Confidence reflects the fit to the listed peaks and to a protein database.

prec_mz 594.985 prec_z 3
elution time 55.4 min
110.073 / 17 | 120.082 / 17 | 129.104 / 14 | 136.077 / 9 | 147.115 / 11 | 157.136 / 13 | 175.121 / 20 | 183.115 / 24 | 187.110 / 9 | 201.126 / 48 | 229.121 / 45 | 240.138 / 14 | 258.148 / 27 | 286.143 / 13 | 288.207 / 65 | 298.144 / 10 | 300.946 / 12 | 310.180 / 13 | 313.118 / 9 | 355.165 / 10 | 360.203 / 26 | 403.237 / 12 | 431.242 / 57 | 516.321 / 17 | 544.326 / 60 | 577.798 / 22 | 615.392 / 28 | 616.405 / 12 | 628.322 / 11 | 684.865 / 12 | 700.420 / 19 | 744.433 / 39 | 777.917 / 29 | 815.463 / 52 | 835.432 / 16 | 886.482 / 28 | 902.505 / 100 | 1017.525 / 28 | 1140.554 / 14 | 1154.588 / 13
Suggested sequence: LDSVLTHMADGVLAANR (prob. 99%)
PTMs: none
Formula: C75H127N23O25S
Monoisotopic mass: 1781.9094 Da
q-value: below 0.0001
Stretches of unproven order: S3-V4, A9-D10, A15-N16
Ions assigned:
- 544.326: y5
- 431.242: y4
- 201.126: a2
- 229.121: b2
- 777.917: y15^2
- 886.482: y9
- 1017.525: y10
- 360.203: y3
- 577.798: y11^2
- 175.121: y1
- 700.420: y7
- 110.073: immonium H
- 835.432: y16^2
- 1140.554: b11
- 1154.588: y11
- 684.865: y13^2
- 628.322: y12^2
- 298.144: b3-H2O
- 187.110: int SV

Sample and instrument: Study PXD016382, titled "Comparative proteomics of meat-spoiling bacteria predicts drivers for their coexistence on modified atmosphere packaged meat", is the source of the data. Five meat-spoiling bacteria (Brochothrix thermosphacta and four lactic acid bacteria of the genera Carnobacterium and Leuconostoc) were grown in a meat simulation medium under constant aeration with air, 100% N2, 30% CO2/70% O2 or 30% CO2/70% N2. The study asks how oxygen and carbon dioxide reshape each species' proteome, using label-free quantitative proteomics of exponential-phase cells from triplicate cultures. Sample details: material: bacterial cells; medium: meat simulation medium; time: exponential growth phase. Proteolysis: trypsin. Tandem mass spectra were obtained on Q Exactive HF-X by means of HCD fragmentation.